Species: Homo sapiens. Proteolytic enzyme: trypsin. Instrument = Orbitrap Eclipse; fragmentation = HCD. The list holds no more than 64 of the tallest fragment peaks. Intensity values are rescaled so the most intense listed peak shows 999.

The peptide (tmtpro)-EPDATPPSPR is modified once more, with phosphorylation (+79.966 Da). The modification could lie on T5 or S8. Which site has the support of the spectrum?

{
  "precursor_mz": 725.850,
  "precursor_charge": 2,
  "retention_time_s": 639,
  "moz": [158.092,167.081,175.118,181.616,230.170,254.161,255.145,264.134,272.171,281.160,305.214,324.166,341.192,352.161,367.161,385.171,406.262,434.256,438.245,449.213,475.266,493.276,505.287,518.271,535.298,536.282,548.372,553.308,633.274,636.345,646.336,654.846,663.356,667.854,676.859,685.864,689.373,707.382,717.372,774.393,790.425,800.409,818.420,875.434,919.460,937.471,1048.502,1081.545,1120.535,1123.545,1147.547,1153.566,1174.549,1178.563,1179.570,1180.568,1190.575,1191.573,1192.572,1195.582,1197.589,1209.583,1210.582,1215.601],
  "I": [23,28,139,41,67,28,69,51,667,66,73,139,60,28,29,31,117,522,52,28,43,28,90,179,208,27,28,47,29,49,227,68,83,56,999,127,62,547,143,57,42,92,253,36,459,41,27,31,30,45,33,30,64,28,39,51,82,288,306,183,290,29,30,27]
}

(tmtpro)-EPDATPPS(ph)PR, modified at S8. The assignment to S8 agrees with y5 at 633.274 and b5 at 818.420, while the assignment to T5 does not.

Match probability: 0.99
Ions assigned:
m/z 158.092: y1-NH3
m/z 175.118: y1
m/z 254.161: y2-H2O
m/z 255.145: y2-NH3
m/z 272.171: y2
m/z 305.214: intact tag
m/z 341.192: y3-H3PO4
m/z 385.171: int. PDAT
m/z 406.262: a1
m/z 434.256: b1
m/z 438.245: y4-H3PO4
m/z 535.298: y5-H3PO4
m/z 633.274: y5
m/z 636.345: y6-H3PO4
m/z 646.336: b3
m/z 676.859: prec-H3PO4²⁺
m/z 689.373: a4
m/z 707.382: y7-H3PO4
m/z 717.372: b4
m/z 790.425: a5
m/z 800.409: b5-H2O
m/z 818.420: b5
m/z 919.460: y9-H3PO4
m/z 1081.545: b8-H3PO4